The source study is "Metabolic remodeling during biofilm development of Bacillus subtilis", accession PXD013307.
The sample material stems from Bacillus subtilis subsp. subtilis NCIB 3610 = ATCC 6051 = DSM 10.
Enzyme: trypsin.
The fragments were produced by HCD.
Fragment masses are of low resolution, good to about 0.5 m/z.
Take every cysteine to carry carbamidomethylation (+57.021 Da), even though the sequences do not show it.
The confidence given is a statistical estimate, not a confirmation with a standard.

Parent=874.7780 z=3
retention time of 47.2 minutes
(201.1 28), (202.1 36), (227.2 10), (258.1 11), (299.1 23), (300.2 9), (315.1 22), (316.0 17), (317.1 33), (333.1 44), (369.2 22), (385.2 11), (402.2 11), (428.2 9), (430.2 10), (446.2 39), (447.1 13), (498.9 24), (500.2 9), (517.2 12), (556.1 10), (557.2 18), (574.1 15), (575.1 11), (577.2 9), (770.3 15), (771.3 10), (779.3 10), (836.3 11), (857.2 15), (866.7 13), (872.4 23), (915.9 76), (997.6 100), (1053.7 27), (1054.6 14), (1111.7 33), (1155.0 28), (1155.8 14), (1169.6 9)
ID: SINSDLYSANEFIQRNPVQLGEK
How sure: 99%
Mods: none | Chemical formula: C114H180N32O39 | Calculated mass: 2621.3085 Da | Intensity explained: 47% | Bonds covered: 10 of 22 | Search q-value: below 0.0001 | Source protein: Fructosamine deglycase FrlB (frlB, O32157) | Residues: 52-74 | Taxon: Bacillus subtilis | Order not shown by the fragments: S1-I2, L6-Y7, E11-Q19, G21-K23
Explained peaks: y16 2+ = 915.9; y3 = 333.1; y4 = 446.2; b2 = 201.1; y20 2+ = 1155.0; y18 2+ = 1053.7; y15 2+ = 872.4; b3 = 315.1; y5-NH3 = 557.2; y7 or y20 3+ = 770.3; y4 13C = 447.1; b5 = 517.2; y2-H2O = 258.1; y14 2+ = 836.3; b4 = 402.2; y13 2+ = 779.3; b5-NH3 = 500.2; y4-H2O or y11 3+ = 428.2